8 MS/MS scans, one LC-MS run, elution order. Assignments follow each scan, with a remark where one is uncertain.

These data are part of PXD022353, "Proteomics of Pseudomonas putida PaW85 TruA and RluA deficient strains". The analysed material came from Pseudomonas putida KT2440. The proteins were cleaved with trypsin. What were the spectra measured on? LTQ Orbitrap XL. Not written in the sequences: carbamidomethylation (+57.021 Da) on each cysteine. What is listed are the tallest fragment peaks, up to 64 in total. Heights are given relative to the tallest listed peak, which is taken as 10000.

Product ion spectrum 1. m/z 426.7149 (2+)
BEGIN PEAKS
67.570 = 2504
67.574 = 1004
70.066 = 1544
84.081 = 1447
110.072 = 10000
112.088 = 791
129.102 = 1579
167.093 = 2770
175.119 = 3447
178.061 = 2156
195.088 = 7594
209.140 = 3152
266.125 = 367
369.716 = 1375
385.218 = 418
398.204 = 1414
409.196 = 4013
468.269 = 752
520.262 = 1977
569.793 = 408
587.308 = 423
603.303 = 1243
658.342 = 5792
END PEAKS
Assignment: GHAQHFR (confidence 99%)
Error: +0.2 ppm; From protein: Transcriptional regulator, GntR family (PP_1697, Q88M77); Neutral mass: 851.415 Da; Stretches of unproven order: Q4-F6
Explained peaks: 175.119 (y1); 587.308 (y4); 658.342 (y5); 398.204 (y6 2+); 195.088 (b2); 266.125 (b3); 167.093 (a2); 110.072 (imm H); 112.088 (imm R-NH3)

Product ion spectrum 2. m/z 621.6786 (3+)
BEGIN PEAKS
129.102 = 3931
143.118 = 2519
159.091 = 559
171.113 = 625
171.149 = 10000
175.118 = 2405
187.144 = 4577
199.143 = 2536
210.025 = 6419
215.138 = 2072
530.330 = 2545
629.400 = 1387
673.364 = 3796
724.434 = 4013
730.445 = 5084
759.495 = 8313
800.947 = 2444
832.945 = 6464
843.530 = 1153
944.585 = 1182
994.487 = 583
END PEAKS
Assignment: VVSDKM[+15.9949]DKTITVLIER (confidence 90%)
Error: -2.3 ppm; From protein: Small ribosomal subunit protein uS17 (rpsQ, Q88QM6); Neutral mass: 1862.014 Da; Stretches of unproven order: S3-K8, L13-E15
Explained peaks: 175.118 (y1); 530.330 (y4); 629.400 (y5); 730.445 (y6); 843.530 (y7); 944.585 (y8); 832.945 (y14 2+); 199.143 (b2); 800.947 (y14-CH4SO 2+); 171.149 (a2); 187.144 (TI-CO internal); 215.138 (TI internal)

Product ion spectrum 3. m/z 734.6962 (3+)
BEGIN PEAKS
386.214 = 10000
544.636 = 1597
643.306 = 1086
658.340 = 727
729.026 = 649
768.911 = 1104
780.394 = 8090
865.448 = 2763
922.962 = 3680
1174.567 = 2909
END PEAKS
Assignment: NDKDGIPATVERIEYDPNR (confidence 60%); other (confidence 40%)
Neutral mass: 2201.067 Da
Explained peaks: 386.214 (y3); 780.394 (y13 2+); 865.448 (y15 2+); 922.962 (y16 2+); 658.340 (y17 3+); 643.306 (b6); 729.026 (precursor-NH3 3+)

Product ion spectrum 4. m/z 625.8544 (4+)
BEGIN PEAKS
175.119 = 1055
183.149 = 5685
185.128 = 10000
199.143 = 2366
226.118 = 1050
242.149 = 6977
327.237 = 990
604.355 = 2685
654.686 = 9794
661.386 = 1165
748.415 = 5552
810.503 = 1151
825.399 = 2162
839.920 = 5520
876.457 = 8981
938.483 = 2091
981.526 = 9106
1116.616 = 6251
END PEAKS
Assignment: LALAGLPISAADKYPASLSGGMIKR (confidence 45%); LALAGLPLSAADKYPASLSGGMIKR (confidence 45%)
Leucine and isoleucine cannot be told apart here.
Neutral mass: 2499.388 Da
Explained peaks for the first candidate: 175.119 (y1); 604.355 (y5); 661.386 (y6); 748.415 (y7); 1116.616 (y11); 876.457 (y17 2+); 981.526 (y19 2+); 654.686 (y19 3+); 185.128 (b2); 242.149 (LAG internal)

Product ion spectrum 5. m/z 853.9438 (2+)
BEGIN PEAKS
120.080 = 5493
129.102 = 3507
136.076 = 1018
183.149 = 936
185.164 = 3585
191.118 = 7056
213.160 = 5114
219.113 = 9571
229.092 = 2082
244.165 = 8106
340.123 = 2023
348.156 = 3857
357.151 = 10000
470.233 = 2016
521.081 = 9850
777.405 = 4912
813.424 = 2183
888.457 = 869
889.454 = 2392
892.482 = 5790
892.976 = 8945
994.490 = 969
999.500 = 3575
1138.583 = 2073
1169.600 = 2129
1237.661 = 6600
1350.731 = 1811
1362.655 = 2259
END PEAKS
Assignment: NNQIVDETWHLLPK (confidence 75%); NNQLVDETWHLLPK (confidence 10%)
Leucine and isoleucine cannot be told apart here.
Neutral mass: 1705.873 Da
Explained peaks for the first candidate: 244.165 (y2); 1138.583 (y9); 1237.661 (y10); 1350.731 (y11); 229.092 (b2); 357.151 (b3); 470.233 (b4); 129.102 (y1-H2O); 340.123 (b3-NH3)

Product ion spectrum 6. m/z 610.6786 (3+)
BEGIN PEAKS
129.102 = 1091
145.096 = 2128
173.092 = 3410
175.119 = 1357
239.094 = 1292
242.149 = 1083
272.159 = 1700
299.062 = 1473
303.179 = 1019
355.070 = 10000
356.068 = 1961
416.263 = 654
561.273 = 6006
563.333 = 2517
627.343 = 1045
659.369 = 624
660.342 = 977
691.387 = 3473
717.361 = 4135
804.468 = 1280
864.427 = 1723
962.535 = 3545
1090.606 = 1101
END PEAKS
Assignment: TAVLQNIQGTLQFLQR (confidence 99%)
Error: -1.1 ppm; From protein: CBS domain protein (PP_0354, Q88QY0); Neutral mass: 1829.014 Da; Stretches of unproven order: T1-A2, L4-Q5, G9-T10
Explained peaks: 175.119 (y1); 303.179 (y2); 416.263 (y3); 563.333 (y4); 691.387 (y5); 804.468 (y6); 962.535 (y8); 1090.606 (y9); 659.369 (y11 2+); 173.092 (b2); 272.159 (b3); 627.343 (b6); 145.096 (a2); 242.149 (LQ internal)
Probable second peptide in the scan: MSNTLFSLAFGVGSQNR [z=3] - 561.273 (y5); 660.342 (y6); 717.361 (y7); 864.427 (y8)

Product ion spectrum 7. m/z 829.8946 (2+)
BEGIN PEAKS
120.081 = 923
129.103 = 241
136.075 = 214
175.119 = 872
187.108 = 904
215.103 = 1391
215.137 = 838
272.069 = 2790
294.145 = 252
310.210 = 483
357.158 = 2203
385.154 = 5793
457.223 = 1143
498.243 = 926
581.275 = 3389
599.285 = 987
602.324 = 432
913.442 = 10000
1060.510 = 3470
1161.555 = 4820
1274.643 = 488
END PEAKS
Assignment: [-17.0265]-QCIITFPNFGHWR (confidence 99%)
Error: -4.7 ppm; From protein: Methionine biosynthesis protein MetW (metW, Q88CT2); Neutral mass: 1657.775 Da; Stretches of unproven order: Q1-C2, P7-W12
Explained peaks: 175.119 (y1); 913.442 (y7); 457.223 (y7 2+); 1060.510 (y8); 1274.643 (y10); 272.069 (b2); 385.154 (b3); 498.243 (b4); 599.285 (b5); 357.158 (a3); 215.137 (IT internal); 120.081 (imm F)

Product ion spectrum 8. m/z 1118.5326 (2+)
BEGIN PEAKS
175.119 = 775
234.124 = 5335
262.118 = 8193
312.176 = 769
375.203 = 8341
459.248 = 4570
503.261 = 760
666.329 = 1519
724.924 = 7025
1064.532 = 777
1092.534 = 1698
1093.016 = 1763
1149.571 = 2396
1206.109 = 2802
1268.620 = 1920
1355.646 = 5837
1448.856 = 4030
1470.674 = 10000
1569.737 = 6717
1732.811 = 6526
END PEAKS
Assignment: NFLQYVDSGFYNNTIFHR at M+1 (confidence 90%)
Neutral mass: 2235.051 Da (M+1 peak); Stretches of unproven order: N1-F2, G9-F10, Y11-I15
Explained peaks: 175.119 (y1); 312.176 (y2); 459.248 (y3); 1064.532 (y8); 1268.620 (y10); 1355.646 (y11); 1470.674 (y12); 1569.737 (y13); 1732.811 (y14); 262.118 (b2); 375.203 (b3); 503.261 (b4); 666.329 (b5); 234.124 (a2)